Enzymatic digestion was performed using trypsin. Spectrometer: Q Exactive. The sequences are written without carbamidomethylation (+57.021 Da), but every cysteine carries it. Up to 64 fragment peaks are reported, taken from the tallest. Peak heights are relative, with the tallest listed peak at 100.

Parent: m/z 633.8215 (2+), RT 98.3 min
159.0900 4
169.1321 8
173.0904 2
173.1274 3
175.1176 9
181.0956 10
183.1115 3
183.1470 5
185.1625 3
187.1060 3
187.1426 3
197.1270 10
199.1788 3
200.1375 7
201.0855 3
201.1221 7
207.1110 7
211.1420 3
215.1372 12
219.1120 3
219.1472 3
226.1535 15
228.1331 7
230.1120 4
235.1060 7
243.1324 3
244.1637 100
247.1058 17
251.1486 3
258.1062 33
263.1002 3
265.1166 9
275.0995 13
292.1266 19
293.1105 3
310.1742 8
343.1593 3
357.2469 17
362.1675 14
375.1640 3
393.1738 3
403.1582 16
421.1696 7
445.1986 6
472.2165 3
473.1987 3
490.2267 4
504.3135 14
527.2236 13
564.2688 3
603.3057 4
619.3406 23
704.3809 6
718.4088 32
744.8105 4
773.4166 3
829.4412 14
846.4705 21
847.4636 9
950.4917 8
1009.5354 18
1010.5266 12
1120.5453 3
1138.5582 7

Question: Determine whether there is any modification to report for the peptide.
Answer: No, nothing to report.

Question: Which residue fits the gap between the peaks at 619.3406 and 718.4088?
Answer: The difference is 99.0682, which corresponds to valine (V), residue mass 99.0684.

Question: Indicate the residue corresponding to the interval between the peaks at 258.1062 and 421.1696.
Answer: The residue mass of tyrosine (Y) is 163.0633, which matches the gap of 163.0634.

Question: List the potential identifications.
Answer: GAEYQVDFLPK
Est. probability: 0.99
Other candidates: nothing close

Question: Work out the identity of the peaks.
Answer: int(AE-CO) 173.0904; int(LP-CO) 183.1470; int(QV-CO) 200.1375; int(AE) 201.0855; int(LP) 211.1420; y2-H2O 226.1535; int(QV) 228.1331; a3 230.1120; int(DF-CO) 235.1060; y2 244.1637; b3 258.1062; int(DF) 263.1002; int(EY-CO) 265.1166; int(EY-H2O) 275.0995; int(YQ) 292.1266; int(EY) 293.1105; y5^2+ 310.1742; int(QVD) 343.1593; y3 357.2469; int(VDF) 362.1675; a4 393.1738; b4-H2O 403.1582; b4 421.1696; int(QVDF) 490.2267; y4 504.3135; y5 619.3406; y6 718.4088; y7-NH3 829.4412; y7 846.4705; y8 1009.5354; y9 1138.5582

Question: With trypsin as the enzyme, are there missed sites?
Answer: No site was missed.

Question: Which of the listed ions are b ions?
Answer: b3 and b4.

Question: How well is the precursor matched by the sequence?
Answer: Computed m/z 633.8219, giving -0.6 ppm error.

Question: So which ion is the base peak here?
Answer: That peak, m/z 244.1637, is y2: the last 2 residues (PK), charge 1+.